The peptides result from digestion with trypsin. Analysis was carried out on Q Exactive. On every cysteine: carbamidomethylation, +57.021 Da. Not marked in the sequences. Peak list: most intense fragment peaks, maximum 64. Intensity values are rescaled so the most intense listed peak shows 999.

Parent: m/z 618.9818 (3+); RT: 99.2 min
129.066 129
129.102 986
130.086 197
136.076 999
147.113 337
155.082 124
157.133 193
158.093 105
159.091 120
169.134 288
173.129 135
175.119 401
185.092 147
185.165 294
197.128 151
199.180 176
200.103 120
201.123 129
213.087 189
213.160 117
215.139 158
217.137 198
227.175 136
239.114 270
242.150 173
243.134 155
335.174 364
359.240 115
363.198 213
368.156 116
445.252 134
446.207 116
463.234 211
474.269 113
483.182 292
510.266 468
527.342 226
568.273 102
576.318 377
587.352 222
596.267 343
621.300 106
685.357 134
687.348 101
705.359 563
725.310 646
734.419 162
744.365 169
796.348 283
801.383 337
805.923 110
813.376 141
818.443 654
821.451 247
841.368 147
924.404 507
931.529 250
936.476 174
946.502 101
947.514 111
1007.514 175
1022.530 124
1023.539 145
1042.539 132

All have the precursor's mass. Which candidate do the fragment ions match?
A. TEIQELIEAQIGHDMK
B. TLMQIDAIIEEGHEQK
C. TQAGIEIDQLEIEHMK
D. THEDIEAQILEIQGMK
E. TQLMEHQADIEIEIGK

(D)
Matched ions (b and y): 1 for A, 2 for B, 1 for C, 14 for D and 1 for E.

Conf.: 99%
Marked peaks:
- y1, 147.113
- y3, 335.174
- y4, 463.234
- y5, 576.318
- y6, 705.359
- y7, 818.443
- y8, 931.529
- b2, 239.114
- b3, 368.156
- b4, 483.182
- b5, 596.267
- b6, 725.310
- b7, 796.348
- b8, 924.404
- y1-H2O, 129.102
- y1-NH3, 130.086
- y4-NH3, 446.207
- y6-H2O, 687.348
- a5, 568.273